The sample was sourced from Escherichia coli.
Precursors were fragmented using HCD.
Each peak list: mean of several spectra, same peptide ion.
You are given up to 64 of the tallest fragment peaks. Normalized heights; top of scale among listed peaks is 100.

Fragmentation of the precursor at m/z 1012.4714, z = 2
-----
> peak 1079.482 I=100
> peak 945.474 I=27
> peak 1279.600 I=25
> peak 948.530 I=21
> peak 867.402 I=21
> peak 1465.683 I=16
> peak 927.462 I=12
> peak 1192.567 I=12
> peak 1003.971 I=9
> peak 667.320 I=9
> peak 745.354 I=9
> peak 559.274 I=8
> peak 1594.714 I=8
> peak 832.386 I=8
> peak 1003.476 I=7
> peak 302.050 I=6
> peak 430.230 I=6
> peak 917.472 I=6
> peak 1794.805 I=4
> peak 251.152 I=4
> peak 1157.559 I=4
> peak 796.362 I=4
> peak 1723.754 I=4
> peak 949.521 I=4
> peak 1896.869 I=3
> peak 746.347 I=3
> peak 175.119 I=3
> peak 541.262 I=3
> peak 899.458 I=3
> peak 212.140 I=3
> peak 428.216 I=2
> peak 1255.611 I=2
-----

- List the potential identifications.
  KTAEEWSIPDAEGYANSR (confidence 99%)

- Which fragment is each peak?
  y1 175.119
b2-H2O 212.140
b4 430.230
b5-H2O 541.262
b5 559.274
y6 667.320
b6 745.354
b6 M+1 746.347
y7 796.362
b7 832.386
y8 867.402
a8 917.472
b8-H2O 927.462
b8 945.474
prec-H2O++ 1003.476
prec-NH3++ 1003.971
y10 1079.482
b10 1157.559
y11 1192.567
y12 1279.600
y13 1465.683
y14 1594.714
y15 1723.754
y16 1794.805